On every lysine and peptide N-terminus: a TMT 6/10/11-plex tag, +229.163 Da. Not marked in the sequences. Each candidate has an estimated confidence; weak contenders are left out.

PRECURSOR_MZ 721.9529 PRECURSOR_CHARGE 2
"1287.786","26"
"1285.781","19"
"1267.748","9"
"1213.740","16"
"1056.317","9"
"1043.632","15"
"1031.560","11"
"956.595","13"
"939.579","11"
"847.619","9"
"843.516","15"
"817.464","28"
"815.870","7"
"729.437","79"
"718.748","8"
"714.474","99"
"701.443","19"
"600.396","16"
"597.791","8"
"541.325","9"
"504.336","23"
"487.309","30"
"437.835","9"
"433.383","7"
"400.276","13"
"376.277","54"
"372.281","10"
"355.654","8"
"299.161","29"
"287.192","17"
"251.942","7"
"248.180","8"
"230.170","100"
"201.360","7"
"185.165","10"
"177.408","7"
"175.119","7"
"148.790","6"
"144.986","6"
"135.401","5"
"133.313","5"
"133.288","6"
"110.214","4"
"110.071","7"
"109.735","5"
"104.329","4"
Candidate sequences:
1) GLSLEPLQK [99%]
Modified residues: only the fixed ones
Mass error: +0.2 ppm
Explained intensity: 63%
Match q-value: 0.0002
From protein: Ribosomal biosis factor (RBIS, A0A8P0T3D7)
Organism: Canis lupus
Labelled peaks: 230.170 -> cleaved tag, 287.192 -> b1, 372.281 -> a2, 376.277 -> y1, 400.276 -> b2, 487.309 -> b3, 504.336 -> y2, 600.396 -> b4, 701.443 -> a5, 714.474 -> y4, 729.437 -> b5, 843.516 -> y5, 939.579 -> b7, 956.595 -> y6, 1043.632 -> y7

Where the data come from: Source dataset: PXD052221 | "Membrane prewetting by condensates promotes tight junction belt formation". Organism of origin: Canis lupus familiaris. Recorded for this sample: strain: MDCK-II. The proteins underwent trypsin digestion. Acquired on Orbitrap Fusion Lumos.